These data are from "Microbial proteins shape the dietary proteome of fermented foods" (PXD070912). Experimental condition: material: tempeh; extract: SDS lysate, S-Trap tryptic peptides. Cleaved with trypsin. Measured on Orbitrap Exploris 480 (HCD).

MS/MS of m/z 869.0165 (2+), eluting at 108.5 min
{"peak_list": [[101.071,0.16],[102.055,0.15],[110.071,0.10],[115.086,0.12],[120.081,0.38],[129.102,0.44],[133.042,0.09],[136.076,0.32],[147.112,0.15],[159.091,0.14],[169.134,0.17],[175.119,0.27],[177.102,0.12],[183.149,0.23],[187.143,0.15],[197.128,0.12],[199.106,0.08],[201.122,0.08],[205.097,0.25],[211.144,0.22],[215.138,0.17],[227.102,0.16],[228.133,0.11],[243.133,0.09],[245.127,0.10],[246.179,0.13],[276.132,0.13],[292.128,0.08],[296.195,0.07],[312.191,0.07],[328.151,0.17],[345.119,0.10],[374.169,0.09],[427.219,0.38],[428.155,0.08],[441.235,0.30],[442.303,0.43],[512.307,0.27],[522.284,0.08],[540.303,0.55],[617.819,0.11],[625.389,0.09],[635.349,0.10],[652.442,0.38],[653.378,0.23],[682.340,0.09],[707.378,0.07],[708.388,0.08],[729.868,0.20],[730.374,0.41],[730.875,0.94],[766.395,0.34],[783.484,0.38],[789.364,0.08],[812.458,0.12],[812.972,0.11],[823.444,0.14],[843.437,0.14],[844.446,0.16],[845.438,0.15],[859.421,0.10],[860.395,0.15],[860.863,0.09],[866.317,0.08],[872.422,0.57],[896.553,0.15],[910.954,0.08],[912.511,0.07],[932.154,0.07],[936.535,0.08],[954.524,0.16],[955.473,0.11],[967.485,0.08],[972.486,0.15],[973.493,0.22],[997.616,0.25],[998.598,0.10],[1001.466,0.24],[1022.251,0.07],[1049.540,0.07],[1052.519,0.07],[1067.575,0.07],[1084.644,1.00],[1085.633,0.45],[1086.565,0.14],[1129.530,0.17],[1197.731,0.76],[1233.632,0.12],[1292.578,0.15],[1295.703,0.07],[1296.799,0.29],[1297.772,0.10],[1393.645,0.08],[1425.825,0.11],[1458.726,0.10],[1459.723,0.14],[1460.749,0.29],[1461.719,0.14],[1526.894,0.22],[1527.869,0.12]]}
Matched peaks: Imm-E = 102.055, y1-H2O = 129.102, y1 = 147.112, a2 = 183.149, b2 = 211.144, y2 = 246.179, PVV internal = 296.195, b3 = 312.191, PTE internal = 328.151, PTEV internal = 427.219, b4 = 441.235, y4 = 442.303, a5 = 512.307, b5-H2O = 522.284, b5 = 540.303, a6 = 625.389, y6 = 652.442, b6 = 653.378, y7 = 783.484, y15++ = 812.458, b8-H2O = 823.444, y8 = 896.553, b9-H2O = 936.535, y9 = 997.616, b10-H2O = 1067.575, y10 = 1084.644, y11 = 1197.731, b12 = 1295.703, y12 = 1296.799, y13 = 1425.825, y14 = 1526.894
Best hit: LPTEVISTIMPLPVVK
Match confidence: high
Elemental formula: C81H141N17O22S
Calculated monoisotopic mass: 1736.0158 Da
Mass error: +1.5 ppm
Backbone bonds with an ion: 13 of 15